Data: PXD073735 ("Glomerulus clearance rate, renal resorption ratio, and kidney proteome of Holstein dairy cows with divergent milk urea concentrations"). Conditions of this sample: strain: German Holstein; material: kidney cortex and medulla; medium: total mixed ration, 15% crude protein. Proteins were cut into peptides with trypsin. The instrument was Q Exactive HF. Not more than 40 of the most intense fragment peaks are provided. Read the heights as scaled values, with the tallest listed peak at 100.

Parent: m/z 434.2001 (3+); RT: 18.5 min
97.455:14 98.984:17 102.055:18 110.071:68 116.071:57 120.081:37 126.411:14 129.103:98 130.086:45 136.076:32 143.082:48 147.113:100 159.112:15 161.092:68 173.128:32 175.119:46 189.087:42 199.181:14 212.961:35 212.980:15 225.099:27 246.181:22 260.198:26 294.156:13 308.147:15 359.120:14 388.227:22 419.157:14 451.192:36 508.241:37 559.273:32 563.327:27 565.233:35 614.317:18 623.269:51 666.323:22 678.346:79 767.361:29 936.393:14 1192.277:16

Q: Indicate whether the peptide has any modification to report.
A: Yes. Modification entry: oxidation on M9.

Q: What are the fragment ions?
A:
m/z 102.055: Imm-E
m/z 110.071: Imm-H
m/z 129.103: y1-H2O
m/z 130.086: y1-NH3
m/z 147.113: y1
m/z 225.099: b2
m/z 246.181: y2
m/z 294.156: a3
m/z 451.192: b4
m/z 508.241: y4
m/z 559.273: y5-CH4SO
m/z 565.233: b5
m/z 623.269: y5

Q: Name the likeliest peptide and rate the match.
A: HSPENLDDM[+15.9949]VK [high, 99%]

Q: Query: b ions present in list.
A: b2, b4 and b5.